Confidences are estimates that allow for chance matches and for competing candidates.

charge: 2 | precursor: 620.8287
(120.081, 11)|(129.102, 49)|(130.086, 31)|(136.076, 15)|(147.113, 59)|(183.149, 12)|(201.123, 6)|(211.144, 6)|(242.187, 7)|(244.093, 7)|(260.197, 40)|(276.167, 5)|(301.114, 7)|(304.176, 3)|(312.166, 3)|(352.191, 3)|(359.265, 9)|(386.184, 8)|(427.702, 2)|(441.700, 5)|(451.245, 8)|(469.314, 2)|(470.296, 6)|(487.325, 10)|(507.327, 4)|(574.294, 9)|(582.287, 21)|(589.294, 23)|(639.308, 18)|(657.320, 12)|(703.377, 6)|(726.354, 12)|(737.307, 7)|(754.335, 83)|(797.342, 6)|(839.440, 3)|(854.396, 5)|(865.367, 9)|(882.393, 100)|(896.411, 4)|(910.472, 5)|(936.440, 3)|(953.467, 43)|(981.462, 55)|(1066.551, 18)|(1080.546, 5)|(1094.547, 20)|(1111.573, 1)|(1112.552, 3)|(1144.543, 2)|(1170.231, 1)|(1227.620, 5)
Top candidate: RFFMGN[Deamidated]QVLK
How sure: 0.99
Other candidates: n/a
Error: -0.5 ppm | Intensity explained: 79% | From protein: X-ray repair cross-complementing protein 5 (XRCC5, P13010) | Protein positions: 354-363 | Residues the ladder does not order: R1-F2
Peak assignments:
882.39	b7
754.34	b6
147.11	y1
981.46	b8
129.10	y1-H2O
953.47	a8
260.20	y2
130.09	y1-NH3
582.29	b4
1094.55	b9
1066.55	a9
639.31	b5
120.08	immonium F
487.33	y4
359.27	y3
865.37	b7-NH3
451.25	b3
244.09	internal N[Deamidated]Q
737.31	b6-NH3
301.11	internal GN[Deamidated]Q
242.19	y2-H2O
470.30	y4-NH3
854.40	a7
441.70	b7^2
304.18	b2
469.31	y4-H2O

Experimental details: Sample species: Homo sapiens. Sample conditions: strain: MDA-MB-231; material: cell lysate; extract: RNA pull-down with biotinylated antisense probe, on-bead tryptic digest. Proteolysis: trypsin. The peptide ions were fragmented by HCD; the mass spectrometer was Orbitrap Exploris 480.